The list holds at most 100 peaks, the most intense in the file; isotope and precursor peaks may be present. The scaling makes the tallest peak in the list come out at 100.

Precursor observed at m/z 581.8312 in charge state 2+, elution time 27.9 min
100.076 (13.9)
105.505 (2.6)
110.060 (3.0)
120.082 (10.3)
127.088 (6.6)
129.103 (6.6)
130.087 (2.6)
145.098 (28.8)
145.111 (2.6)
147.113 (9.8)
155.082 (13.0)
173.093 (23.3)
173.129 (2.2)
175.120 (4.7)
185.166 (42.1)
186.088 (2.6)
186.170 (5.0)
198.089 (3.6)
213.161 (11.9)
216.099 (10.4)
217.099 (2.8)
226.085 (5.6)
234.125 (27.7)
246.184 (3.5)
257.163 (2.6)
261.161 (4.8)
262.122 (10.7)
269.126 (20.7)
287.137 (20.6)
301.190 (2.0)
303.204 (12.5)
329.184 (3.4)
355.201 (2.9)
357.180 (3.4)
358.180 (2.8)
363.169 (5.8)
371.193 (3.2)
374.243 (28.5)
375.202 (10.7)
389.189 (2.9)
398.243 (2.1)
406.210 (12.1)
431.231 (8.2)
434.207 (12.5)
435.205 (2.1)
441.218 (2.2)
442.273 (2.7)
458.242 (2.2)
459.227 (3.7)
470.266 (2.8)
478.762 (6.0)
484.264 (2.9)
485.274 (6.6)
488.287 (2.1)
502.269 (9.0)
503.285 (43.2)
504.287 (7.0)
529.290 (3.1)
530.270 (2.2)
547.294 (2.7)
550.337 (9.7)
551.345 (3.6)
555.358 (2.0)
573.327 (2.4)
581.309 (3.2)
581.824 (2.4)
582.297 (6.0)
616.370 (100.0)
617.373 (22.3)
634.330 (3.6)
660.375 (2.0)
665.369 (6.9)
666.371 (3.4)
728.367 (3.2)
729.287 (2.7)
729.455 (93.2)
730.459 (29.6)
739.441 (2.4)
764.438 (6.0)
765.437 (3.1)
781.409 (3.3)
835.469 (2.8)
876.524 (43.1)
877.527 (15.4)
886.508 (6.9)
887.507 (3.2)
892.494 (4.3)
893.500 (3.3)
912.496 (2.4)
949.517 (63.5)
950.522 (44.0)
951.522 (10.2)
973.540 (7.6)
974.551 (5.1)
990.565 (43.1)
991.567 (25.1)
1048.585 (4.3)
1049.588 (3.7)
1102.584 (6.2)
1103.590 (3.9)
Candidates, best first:
#1 ATNFLIEAGVK, confident
Mass error: +7.3 ppm; Backbone bonds with an ion: 9 of 10; Protein: Redox-sensing transcriptional repressor Rex (rex, A0A4P6HI90); Order not fixed by the main ion series: A1-T2
Fragment assignments:
147.113: y1
246.184: y2
303.204: y3
374.243: y4
503.285: y5
616.370: y6
729.455: y7
876.524: y8
990.565: y9
173.093: b2
287.137: b3
434.207: b4
547.294: b5
660.375: b6
129.103: y1-H2O
130.087: y1-NH3
485.274: y5-H2O
973.540: y9-NH3
155.082: b2-H2O
269.126: b3-H2O
530.270: b5-NH3
145.098: a2
406.210: a4
198.089: TN-H2O internal
216.099: TN internal
234.125: NF-CO internal
261.161: FL internal
262.122: NF internal
357.180: EAGV internal
363.169: TNF internal
371.193: IEAG internal
488.287: NFLI internal
120.082: F immonium
504.287: y5 M+1
617.373: y6 M+1
730.459: y7 M+1
877.527: y8 M+1
974.551: y9-NH3 M+1
991.567: y9 M+1
Likely also present: LVGGAVDYLVR (2+), giving y1 175.120, b2 213.161, b5 398.243, y4 550.337, y5 665.369, y6 764.438, y7 835.469, y8 892.494, y9 949.517, y10 1048.585

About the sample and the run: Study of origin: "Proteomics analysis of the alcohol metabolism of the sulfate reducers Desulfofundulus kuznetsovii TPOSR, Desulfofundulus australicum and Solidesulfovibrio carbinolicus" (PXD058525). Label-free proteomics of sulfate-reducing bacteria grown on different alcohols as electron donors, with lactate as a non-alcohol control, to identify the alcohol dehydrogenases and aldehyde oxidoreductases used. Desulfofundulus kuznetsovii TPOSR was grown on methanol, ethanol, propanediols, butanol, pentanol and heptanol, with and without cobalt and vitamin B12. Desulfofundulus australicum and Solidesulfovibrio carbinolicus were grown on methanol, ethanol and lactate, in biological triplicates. The sample: material: cells; genotype: wild type; treatment: electron donor: ethanol; dose: 20 mM; medium: sulfate basal medium with cobalt and vitamin B12; time: mid-exponential phase. Proteolytic enzyme: trypsin. Instrument and fragmentation method: Orbitrap Exploris 480, HCD.